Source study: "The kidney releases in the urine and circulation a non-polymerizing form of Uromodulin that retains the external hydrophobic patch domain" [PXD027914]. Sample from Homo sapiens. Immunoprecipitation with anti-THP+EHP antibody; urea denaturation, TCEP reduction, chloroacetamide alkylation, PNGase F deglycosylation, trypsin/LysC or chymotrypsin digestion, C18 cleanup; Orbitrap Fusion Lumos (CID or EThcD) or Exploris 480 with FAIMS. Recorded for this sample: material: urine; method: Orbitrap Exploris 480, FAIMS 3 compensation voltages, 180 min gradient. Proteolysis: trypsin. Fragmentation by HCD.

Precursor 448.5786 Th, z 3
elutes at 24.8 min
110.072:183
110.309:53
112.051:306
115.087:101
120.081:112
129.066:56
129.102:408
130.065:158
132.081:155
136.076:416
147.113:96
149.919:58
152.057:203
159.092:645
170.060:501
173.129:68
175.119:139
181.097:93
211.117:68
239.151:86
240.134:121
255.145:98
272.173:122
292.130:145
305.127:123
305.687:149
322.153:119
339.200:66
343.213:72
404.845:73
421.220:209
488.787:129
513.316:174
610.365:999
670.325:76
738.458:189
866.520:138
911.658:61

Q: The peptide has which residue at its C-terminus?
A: Arginine, i.e. R.

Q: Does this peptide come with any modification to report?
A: No reportable modification.

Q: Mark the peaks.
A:
ion	m/z
y6+	610.365
imm. W	159.092
imm. Y	136.076
y7+	738.458
y5+	513.316
y6++	305.687
internal YQ	292.130
y1+	175.119
y8+	866.520
y2+	272.173
a2+	322.153
y2-NH3+	255.145
y3+	343.213
internal PGLA	339.200

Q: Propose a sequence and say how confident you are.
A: WYQQKPGLAPR - 99%